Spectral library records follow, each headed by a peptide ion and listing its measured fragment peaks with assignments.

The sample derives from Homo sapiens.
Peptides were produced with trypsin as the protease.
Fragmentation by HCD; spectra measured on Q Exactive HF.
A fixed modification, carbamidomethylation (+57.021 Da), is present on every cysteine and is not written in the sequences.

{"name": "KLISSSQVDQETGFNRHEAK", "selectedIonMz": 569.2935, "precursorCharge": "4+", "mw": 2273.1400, "ions": {"175.119": 12,"201.122": [8, "y2-NH3"],"210.025": 9,"216.097": [9, "int. SQ"],"216.734": 22,"216.760": 38,"218.150": [23, "y2"],"244.093": [12, "int. DQ"],"302.965": 40,"307.959": 9,"355.271": [18, "b3"],"433.876": 13,"485.610": 17,"498.238": 10,"520.241": 16,"529.335": [11, "b5"],"530.268": [25, "y9++"],"535.829": 19,"561.264": 9,"584.300": 13,"586.273": [12, "y10-NH3++"],"594.792": [32, "y10++"],"598.354": [19, "b6-H2O"],"616.368": [20, "b6"],"633.396": 15,"640.804": 11,"650.311": [56, "y11-NH3++"],"658.823": [35, "y11++"],"707.331": [12, "y12-H2O++"],"707.817": [16, "y12-NH3++"],"716.334": [100, "y12++"],"732.849": 10,"738.377": 17,"739.370": 14,"744.425": [55, "b7"],"757.363": [11, "y13-NH3++"],"765.869": [37, "y13++"],"766.371": [46, "y13++ isotope"],"787.918": 9,"788.416": 16,"788.910": 32,"845.450": 12,"958.483": [15, "y8"],"1060.528": 14,"1518.927": 12}}
Estimated probability: 99%

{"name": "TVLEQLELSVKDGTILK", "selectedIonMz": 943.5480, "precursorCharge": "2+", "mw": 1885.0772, "ions": {"130.086": [18, "y1-NH3"],"136.076": 7,"147.113": [31, "y1"],"162.206": 5,"171.551": 5,"173.128": [72, "a2"],"197.129": [7, "int. TI-H2O"],"199.180": 6,"201.124": [84, "b2"],"213.161": [5, "int. VL"],"215.140": [13, "int. TI"],"229.118": 5,"230.114": [6, "int. EQ-CO"],"242.150": [7, "int. QL"],"243.134": [40, "int. LE"],"258.109": [11, "int. EQ"],"260.165": 8,"260.197": [35, "y2"],"302.927": 17,"302.971": 34,"314.208": [45, "b3"],"325.188": 5,"330.954": 5,"341.302": 5,"343.200": [7, "int. VKD"],"353.182": [14, "int. LEQ-H2O"],"369.176": 5,"371.193": [45, "int. LEQ"],"373.281": [13, "y3"],"397.248": 6,"425.241": [13, "b4-H2O"],"431.655": 5,"443.250": [23, "b4"],"454.225": 8,"460.277": 10,"484.276": [8, "int. LEQL"],"497.272": 7,"515.280": 13,"531.350": [41, "y5"],"538.315": 6,"543.322": 6,"553.300": [16, "b5-H2O"],"554.285": [13, "b5-NH3"],"571.310": [25, "b5"],"580.743": 6,"613.317": 10,"614.343": 8,"628.365": [11, "y6-H2O"],"646.377": [28, "y6"],"658.392": [7, "y12++"],"666.379": [19, "b6-H2O"],"682.345": 9,"684.393": [21, "b6"],"700.351": 7,"701.380": 12,"702.394": 7,"713.417": [6, "y13-H2O++"],"713.920": [16, "y13-NH3++"],"722.421": [20, "y13++"],"774.474": [30, "y7"],"777.937": [8, "y14-H2O++"],"786.940": [25, "y14++"],"795.427": [20, "b7-H2O"],"813.429": [13, "b7"],"814.453": 13,"825.487": 6,"843.492": [49, "y15++"],"849.428": 6,"861.462": 5,"873.548": [25, "y8"],"874.537": 10,"908.504": [8, "b8-H2O"],"926.522": [15, "b8"],"934.528": [6, "precursor-H2O++"],"935.037": [18, "precursor-NH3++"],"960.575": [79, "y9"],"962.548": 6,"1056.592": 10,"1073.656": [66, "y10"],"1094.615": [7, "b10-H2O"],"1174.564": 7,"1184.683": [13, "y11-H2O"],"1202.701": [100, "y11"],"1204.679": 9,"1315.783": [62, "y12"],"1355.732": [9, "b12"],"1356.743": [10, "b12 isotope"],"1425.848": [8, "y13-H2O"],"1426.810": [28, "y13-NH3"],"1443.833": [34, "y13"],"1513.808": [8, "b14"],"1514.806": [8, "b14 isotope"],"1554.869": [10, "y14-H2O"],"1572.890": [29, "y14"],"1573.861": 19,"1668.976": 7,"1685.941": 13,"1686.975": 14}}
Estimated probability: 99%

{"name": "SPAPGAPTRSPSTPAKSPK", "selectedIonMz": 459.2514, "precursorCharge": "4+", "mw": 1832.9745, "ions": {"129.103": [15, "y1-H2O"],"129.156": 4,"131.118": 14,"135.490": 5,"141.066": 5,"141.103": 13,"147.113": [4, "y1"],"155.082": 11,"157.097": [23, "a2"],"157.133": 5,"161.896": 4,"169.098": 9,"175.120": 14,"185.093": [31, "b2"],"186.088": 9,"215.142": 5,"221.084": 6,"225.043": 12,"226.119": [14, "int. APG"],"238.117": [5, "b3-H2O"],"239.096": 5,"244.166": [12, "y2"],"246.128": 15,"250.018": 22,"253.093": 4,"255.107": 4,"256.130": [18, "b3"],"257.096": 14,"269.160": 6,"274.122": 100,"275.081": 32,"279.145": 5,"283.105": 33,"295.104": 5,"297.157": [22, "int. APGA"],"299.062": 10,"299.173": 7,"302.961": 36,"305.190": [4, "y6-H2O++"],"314.195": [15, "y6++"],"318.119": 6,"323.168": 5,"331.195": [9, "y3"],"346.118": 72,"388.166": 78,"395.471": [8, "y16++++"],"431.208": 13,"441.194": 7,"441.269": 6,"443.225": 4,"451.925": [5, "y13+++"],"503.151": 4,"520.956": 7,"526.960": [34, "y16+++"],"531.335": 4,"546.310": 6,"583.445": 6,"627.380": [11, "y6"],"668.375": [7, "y13-H2O++"],"677.382": [29, "y13++"],"712.900": [6, "y14++"],"741.409": [24, "y15++"],"952.487": 5,"1354.126": 5}}
Estimated probability: 99%

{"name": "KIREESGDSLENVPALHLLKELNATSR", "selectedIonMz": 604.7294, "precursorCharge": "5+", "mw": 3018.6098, "ions": {"210.024": 4,"215.140": 4,"217.190": 18,"221.096": 4,"226.083": [7, "int. EN-H2O"],"233.128": 8,"244.092": [5, "int. EN"],"251.150": [6, "int. LH"],"261.124": 6,"285.167": 4,"302.940": 11,"363.199": [3, "y3"],"371.237": 4,"390.165": 13,"419.238": [6, "int. PALH"],"427.916": [5, "y11+++"],"428.250": [5, "y11+++ isotope"],"434.237": [6, "y4"],"458.230": [9, "b8++"],"459.754": [5, "y8++"],"465.606": [5, "y12+++"],"490.017": 4,"492.744": [7, "b9-H2O++"],"501.747": [9, "b9++"],"516.299": [4, "y9++"],"521.638": [32, "y14+++"],"532.325": [7, "int. PALHL"],"535.291": 3,"537.233": 7,"544.292": 11,"548.278": [11, "y5"],"558.286": [17, "b10++"],"572.834": [3, "y10++"],"586.980": 13,"596.819": 4,"597.071": 4,"597.318": 4,"601.323": [4, "precursor-NH3^5"],"601.730": 5,"609.300": 3,"613.810": [3, "b11-H2O++"],"614.299": [5, "b11-NH3++"],"622.810": [30, "b11++"],"625.085": 5,"625.336": 4,"629.365": 3,"632.860": [4, "y11-NH3++"],"636.835": 4,"641.369": [18, "y11++"],"645.403": [3, "int. PALHLL"],"646.368": 8,"654.346": 4,"657.595": 4,"657.847": 4,"661.359": [9, "y6"],"664.347": 5,"664.600": 11,"670.825": [8, "b12-H2O++"],"671.324": [9, "b12-NH3++"],"671.817": 5,"672.354": 5,"679.829": [41, "b12++"],"688.616": 11,"688.864": 21,"697.910": [8, "y12++"],"698.416": [9, "y12++ isotope"],"710.387": 5,"725.382": [10, "b6-H2O"],"725.725": 8,"729.367": [11, "b13++"],"729.875": [12, "b13++ isotope"],"733.425": [10, "y13++"],"736.879": 5,"761.430": 4,"767.403": 5,"773.433": [7, "y14-NH3++"],"781.953": [100, "y14++"],"790.407": [7, "y7"],"793.419": 8,"804.753": 7,"813.411": [4, "b15++"],"831.483": [5, "y15++"],"842.780": 5,"848.108": 5,"880.469": 8,"885.471": 4,"885.789": 13,"889.015": 4,"918.498": [11, "y8"],"953.034": [4, "y17++"],"955.854": 6,"984.478": [4, "b9-H2O"],"985.468": [3, "b9-NH3"],"1002.474": [4, "b9"],"1003.483": 5,"1031.575": [12, "y9"],"1098.552": [3, "b10-NH3"],"1144.666": [8, "y10"],"1244.593": [4, "b11"],"3045.464": 3}}
Estimated probability: 99%